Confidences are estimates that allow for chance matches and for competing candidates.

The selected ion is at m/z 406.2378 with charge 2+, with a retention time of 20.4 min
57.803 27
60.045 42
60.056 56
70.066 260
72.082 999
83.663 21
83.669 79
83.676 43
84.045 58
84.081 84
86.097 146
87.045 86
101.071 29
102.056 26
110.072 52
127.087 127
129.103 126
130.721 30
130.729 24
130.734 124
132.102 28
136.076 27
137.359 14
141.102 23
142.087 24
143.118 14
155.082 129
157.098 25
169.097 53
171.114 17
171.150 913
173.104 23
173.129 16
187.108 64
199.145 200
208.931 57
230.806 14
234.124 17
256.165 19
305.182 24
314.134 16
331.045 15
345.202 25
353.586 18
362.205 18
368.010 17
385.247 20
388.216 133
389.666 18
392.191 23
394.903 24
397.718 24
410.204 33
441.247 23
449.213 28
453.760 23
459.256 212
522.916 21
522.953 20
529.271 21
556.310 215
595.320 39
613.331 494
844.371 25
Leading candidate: VVGPPGTGK 99%
Mods: none
Molecular formula: C36H62N10O11
Mass error: +1.3 ppm
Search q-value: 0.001
Protein's organism: Homo sapiens
Neutral mass: 810.461 Da
Order taken from the database: T7-K9
Annotation: {"P immonium": 70.066, "V immonium": 72.082, "K-NH3 immonium": 84.081, "int. GP-CO": 127.087, "y1-H2O": 129.103, "int. GP": 155.082, "int. VG": 157.098, "a2": 171.150, "y2-NH3": 187.108, "b2": 199.145, "b3": 256.165, "y3": 305.182, "y4": 362.205, "int. PPGTG": 410.204, "y5-H2O": 441.247, "y5": 459.256, "y6": 556.310, "y7-H2O": 595.320, "y7": 613.331}

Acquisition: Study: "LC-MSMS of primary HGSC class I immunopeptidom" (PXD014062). The sample is from Homo sapiens. Sample details: material: ovarian tumor tissue; clinical group: high-grade serous ovarian carcinoma; extract: MHC class I immunoprecipitated peptides (W6/32). Take into account that no protease digestion was applied to these peptides. Data acquired on Q Exactive HF.